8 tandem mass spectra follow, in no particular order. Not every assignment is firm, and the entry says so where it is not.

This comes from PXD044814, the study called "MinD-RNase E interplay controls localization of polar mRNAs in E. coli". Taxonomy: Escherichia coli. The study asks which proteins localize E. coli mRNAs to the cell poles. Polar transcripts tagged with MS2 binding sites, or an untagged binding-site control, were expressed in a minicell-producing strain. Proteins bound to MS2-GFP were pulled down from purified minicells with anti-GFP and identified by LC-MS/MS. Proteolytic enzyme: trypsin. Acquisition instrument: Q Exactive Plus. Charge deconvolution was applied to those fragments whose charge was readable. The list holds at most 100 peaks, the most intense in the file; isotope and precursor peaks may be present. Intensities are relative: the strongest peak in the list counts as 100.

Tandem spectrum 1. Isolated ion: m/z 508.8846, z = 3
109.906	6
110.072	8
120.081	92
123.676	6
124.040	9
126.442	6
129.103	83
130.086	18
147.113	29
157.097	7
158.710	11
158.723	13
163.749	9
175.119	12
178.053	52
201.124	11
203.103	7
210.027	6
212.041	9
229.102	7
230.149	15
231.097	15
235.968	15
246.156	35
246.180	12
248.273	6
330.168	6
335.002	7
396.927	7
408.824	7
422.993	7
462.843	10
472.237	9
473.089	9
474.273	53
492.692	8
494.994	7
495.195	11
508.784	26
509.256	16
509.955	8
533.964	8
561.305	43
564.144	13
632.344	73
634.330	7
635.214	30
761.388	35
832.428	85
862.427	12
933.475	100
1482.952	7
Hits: not identified

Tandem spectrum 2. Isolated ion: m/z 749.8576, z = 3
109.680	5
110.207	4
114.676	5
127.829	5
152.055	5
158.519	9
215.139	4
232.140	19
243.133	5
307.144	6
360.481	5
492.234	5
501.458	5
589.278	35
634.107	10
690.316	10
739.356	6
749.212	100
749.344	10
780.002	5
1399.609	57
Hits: unknown

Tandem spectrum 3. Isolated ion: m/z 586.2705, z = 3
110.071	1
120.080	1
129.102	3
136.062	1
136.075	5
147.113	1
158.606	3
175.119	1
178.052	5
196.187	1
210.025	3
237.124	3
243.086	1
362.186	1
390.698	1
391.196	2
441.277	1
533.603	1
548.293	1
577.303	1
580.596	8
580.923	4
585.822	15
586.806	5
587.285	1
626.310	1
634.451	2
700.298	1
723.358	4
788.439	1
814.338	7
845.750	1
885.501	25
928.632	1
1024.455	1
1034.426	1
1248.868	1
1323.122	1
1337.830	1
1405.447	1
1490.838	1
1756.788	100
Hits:
  KSFHM[Oxidation]GEAFHQHER, probability 35%
Marked peaks:
mz,ion
175.12,y(1)
1034.43,b(9)-NH3
580.60,precursor-NH3³⁺
1756.79,precursor
110.07,immonium H
120.08,immonium F

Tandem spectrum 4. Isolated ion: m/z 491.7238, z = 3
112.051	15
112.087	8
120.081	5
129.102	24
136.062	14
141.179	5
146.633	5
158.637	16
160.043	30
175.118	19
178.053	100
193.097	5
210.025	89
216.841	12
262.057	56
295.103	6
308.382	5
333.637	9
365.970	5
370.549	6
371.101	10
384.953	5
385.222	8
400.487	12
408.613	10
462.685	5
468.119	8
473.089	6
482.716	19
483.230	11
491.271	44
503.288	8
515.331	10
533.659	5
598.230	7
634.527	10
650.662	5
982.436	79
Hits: none found

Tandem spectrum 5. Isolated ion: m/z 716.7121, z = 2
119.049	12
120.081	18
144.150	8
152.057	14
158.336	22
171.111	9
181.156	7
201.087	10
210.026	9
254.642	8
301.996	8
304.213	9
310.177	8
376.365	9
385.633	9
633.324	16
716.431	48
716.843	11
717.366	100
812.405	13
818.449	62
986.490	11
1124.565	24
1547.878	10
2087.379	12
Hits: unassigned

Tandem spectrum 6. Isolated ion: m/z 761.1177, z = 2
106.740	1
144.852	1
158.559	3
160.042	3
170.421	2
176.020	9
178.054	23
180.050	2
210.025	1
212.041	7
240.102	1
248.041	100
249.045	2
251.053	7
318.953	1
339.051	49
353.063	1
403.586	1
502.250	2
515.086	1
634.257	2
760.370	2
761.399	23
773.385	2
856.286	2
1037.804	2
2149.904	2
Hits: no reliable match

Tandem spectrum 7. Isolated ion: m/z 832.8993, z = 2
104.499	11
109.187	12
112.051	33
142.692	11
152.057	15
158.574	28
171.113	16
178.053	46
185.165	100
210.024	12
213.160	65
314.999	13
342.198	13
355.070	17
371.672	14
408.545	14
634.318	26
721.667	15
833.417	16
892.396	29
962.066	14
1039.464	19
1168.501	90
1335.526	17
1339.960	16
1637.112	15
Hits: not identified

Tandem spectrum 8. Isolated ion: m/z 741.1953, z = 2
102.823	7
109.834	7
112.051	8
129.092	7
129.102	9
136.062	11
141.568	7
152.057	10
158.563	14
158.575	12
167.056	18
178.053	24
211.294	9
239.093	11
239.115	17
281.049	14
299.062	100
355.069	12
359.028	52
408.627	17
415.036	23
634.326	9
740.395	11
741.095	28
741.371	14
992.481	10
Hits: not identified